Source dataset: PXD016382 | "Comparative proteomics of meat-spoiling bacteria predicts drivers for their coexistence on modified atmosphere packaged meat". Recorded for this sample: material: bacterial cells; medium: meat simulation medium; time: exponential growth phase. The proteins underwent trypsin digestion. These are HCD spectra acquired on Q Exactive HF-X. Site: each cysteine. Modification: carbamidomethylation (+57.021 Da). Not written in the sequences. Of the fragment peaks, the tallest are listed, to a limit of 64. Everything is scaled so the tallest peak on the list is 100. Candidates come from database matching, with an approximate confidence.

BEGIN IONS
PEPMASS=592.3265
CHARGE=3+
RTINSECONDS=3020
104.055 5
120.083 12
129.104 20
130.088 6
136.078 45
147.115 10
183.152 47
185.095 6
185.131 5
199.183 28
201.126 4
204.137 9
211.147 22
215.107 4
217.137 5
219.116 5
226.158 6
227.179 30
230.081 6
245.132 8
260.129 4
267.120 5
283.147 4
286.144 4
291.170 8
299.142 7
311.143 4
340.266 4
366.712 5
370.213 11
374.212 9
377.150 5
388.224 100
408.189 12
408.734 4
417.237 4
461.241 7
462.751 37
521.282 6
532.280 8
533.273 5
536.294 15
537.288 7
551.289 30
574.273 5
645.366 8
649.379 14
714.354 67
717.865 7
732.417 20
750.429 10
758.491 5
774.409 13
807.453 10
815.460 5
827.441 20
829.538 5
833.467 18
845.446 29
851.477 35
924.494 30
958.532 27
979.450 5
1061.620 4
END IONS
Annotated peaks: y1 +K = 147.12; y2 +G = 204.14; y3 +S = 291.17; y4 +P = 388.22; y5 +Y = 551.29; y6 +Y = 714.35; y7 +I = 827.44; y8 +P = 924.49; y8 2+ = 462.75; b2 +KP = 226.16; b4 +FY = 536.29; b5 +I = 649.38; b6 +T = 750.43; b7 +T = 851.48; b9 +PI = 1061.62; y1-H2O = 129.10; y1-NH3 = 130.09; y4-H2O = 370.21; y5-H2O = 533.27; b6-H2O = 732.42; b6-H2O 2+ = 366.71; b7-H2O = 833.47; b7-H2O 2+ = 417.24; internal-PI-CO = 183.15; internal-PS = 185.10; internal-PI = 211.15; internal-PF-CO = 217.14; internal-PF = 245.13; internal-FY-CO = 283.15; internal-FY = 311.14; internal-PIY = 374.21; internal-PFYI = 521.28; immonium F = 120.08; immonium Y = 136.08
Peptide: KPFYITTPIYYPSGK
Assignment confidence: very high
Monoisotopic mass: 1773.9342 Da | Mass error: +13.2 ppm | Bonds covered: 12 of 14 | Neutral mass: 1773.958 Da | Residues the ladder does not order: K1-P2, F3-Y4
Likely co-fragmented peptide: ILIAEIAGAGEK [z=2] - b2 = 227.18; b3 = 340.27; y5 = 461.24; y6 = 532.28; y7 = 645.37; y8 = 774.41; y9 = 845.45; y10 = 958.53